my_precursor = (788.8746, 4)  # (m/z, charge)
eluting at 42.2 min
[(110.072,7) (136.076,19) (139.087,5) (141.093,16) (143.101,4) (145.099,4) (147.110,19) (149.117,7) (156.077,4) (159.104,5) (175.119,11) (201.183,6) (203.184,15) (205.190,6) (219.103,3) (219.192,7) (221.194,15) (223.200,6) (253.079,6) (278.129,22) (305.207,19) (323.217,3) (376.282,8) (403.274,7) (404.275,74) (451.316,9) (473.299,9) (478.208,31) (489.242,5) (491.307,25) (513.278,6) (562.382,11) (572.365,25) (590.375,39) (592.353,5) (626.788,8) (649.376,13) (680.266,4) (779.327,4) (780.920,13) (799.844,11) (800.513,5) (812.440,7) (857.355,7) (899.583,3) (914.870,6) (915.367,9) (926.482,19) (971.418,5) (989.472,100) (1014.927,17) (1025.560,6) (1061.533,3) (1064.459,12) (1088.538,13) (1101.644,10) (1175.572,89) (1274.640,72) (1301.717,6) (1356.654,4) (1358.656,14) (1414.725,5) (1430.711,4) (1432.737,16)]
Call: [iTRAQ8plex]-SSLGYNVVSLDDC[Carbamidomethyl]WPEHERDEQGR
Conf.: 99%
Alternative assignments: nothing close
Chemical formula: C126[13C]7H202N39[15N]O47S
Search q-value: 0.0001
Organism: Penaeus vannamei
Annotation:
136.08,Imm-Y
926.48,b6
1014.93,y16++
649.38,b4
1064.46,y17++
799.84,y12++
175.12,y1
915.37,y14++ M+1
626.79,y10++
812.44,b5
110.07,Imm-H
857.36,y13++
914.87,y14++
1025.56,b7
971.42,y15++
592.35,b3
489.24,y4

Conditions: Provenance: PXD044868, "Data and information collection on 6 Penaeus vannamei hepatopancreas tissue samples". The sample derives from Penaeus vannamei. The peptides result from digestion with trypsin. Acquisition instrument: Q Exactive HF.